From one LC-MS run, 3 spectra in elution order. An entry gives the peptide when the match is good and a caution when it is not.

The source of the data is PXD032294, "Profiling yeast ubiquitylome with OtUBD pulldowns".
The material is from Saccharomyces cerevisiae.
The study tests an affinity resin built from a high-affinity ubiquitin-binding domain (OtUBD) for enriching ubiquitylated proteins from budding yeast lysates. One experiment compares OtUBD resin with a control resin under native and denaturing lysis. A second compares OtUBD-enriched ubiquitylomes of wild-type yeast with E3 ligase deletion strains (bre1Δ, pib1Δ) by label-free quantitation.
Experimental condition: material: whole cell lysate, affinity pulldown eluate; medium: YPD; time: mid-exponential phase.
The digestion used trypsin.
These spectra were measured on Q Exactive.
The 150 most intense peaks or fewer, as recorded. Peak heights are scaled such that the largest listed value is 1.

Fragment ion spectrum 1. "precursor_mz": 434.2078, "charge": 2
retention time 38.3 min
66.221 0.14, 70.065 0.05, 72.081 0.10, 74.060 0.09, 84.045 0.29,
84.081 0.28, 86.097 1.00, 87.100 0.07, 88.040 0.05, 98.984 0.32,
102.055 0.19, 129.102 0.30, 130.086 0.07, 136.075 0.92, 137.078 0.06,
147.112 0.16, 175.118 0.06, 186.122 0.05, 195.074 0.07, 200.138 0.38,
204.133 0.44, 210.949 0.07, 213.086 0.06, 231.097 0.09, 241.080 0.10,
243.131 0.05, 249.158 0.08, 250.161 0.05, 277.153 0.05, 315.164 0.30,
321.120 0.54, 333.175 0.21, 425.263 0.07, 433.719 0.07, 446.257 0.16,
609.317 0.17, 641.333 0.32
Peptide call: EEYLEGK (95%)
Molecular formula: C38H58N8O15
Precursor mass error: -1.3 ppm
Explained intensity: 67%
Protein: Histidine--tRNA ligase, mitochondrial (HTS1, P07263)
Location: 491-497
Measured neutral mass: 866.401 Da
Assigned peaks:
84.05	Imm-E-H2O
84.08	Imm-K-NH3
86.10	Imm-L/I
87.10	Imm-L/I isotope
102.06	a(1)
129.10	y(1)-H2O
130.09	y(1)-NH3
136.08	Imm-Y
137.08	Imm-Y isotope
147.11	y(1)
186.12	y(2)-H2O
204.13	y(2)
231.10	a(2)
241.08	b(2)-H2O
243.13	internal-LE
249.16	internal-YL-CO
277.15	internal-YL
315.16	y(3)-H2O
333.18	y(3)
446.26	y(4)
609.32	y(5)

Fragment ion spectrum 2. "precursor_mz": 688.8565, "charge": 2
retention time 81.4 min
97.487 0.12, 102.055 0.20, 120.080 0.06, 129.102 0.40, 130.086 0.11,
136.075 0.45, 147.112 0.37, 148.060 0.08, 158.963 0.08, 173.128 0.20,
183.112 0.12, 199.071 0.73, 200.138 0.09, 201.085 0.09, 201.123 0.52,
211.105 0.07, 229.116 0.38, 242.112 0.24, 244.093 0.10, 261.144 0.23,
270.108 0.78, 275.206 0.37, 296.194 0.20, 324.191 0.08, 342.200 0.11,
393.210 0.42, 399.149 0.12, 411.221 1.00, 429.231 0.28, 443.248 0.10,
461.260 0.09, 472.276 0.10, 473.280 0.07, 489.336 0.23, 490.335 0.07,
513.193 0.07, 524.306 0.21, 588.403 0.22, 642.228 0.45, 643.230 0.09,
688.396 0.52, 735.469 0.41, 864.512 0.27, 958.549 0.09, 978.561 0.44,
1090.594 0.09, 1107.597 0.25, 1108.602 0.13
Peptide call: not identified
Measured neutral mass: 1375.698 Da

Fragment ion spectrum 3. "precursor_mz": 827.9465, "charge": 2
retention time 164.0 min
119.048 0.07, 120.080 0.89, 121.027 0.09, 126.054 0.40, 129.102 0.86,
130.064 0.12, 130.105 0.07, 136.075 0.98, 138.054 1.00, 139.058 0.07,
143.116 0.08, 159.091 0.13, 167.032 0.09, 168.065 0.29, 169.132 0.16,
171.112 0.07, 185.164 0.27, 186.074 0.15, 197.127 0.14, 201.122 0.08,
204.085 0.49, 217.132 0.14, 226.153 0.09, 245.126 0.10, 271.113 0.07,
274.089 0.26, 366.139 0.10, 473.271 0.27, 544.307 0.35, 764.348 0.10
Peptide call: none found
Measured neutral mass: 1653.878 Da